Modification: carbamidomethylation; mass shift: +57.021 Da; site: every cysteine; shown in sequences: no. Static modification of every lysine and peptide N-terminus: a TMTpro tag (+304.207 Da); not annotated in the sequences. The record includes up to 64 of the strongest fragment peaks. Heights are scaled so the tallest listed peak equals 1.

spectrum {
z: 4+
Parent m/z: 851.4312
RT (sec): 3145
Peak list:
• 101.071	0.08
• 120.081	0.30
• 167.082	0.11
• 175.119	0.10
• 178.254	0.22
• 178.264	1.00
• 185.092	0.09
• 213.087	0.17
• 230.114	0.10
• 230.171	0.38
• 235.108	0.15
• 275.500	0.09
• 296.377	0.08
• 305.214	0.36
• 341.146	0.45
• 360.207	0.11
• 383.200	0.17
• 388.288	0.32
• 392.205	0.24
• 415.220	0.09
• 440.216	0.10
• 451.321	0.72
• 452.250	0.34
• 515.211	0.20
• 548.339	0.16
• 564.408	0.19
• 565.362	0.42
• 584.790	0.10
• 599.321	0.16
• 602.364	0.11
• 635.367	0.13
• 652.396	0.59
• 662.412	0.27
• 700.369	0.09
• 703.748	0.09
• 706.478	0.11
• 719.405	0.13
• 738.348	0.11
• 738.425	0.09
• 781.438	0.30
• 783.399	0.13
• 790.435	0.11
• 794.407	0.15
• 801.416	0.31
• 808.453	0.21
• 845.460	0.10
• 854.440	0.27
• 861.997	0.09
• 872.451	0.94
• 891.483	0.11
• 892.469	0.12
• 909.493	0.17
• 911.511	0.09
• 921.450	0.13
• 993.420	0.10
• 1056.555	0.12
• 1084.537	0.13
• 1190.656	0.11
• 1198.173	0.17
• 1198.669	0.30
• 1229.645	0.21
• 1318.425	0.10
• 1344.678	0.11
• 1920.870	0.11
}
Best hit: M(ox)FTTAPDQVDKEDEDFQESNK
Match confidence: confident
PTMs: oxidation on M1 | Calculated monoisotopic mass: 3401.6755 Da | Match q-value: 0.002 | Source protein: Ceruloplasmin (Cp, Q61147) | Location: 594-614 | Stretches of unproven order: P6-D7, Q8-D15
Identified fragments: 101.07 = imm(Q), 120.08 = imm(F), 185.09 = int. PD-CO, 213.09 = int. PD, 305.21 = whole tag, 341.15 = int. PDQ, 440.22 = int. PDQV, 451.32 = y1, 452.25 = b1, 548.34 = y2-NH3, 565.36 = y2, 599.32 = b2, 635.37 = y3-NH3, 652.40 = y3, 700.37 = b3, 781.44 = y4, 783.40 = b4-H2O, 801.42 = b4, 808.45 = b5-CH4SO, 854.44 = b5-H2O, 872.45 = b5, 891.48 = y5-H2O, 892.47 = y5-NH3, 909.49 = y5, 1056.56 = y6, 1084.54 = b7

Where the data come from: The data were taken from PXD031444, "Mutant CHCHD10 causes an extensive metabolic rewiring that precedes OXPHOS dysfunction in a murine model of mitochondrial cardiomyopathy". The sample comes from Mus musculus. Sample conditions: material: heart. The digestion used trypsin. Mass spectrometer: Orbitrap Fusion Lumos. Fragmentation method: HCD.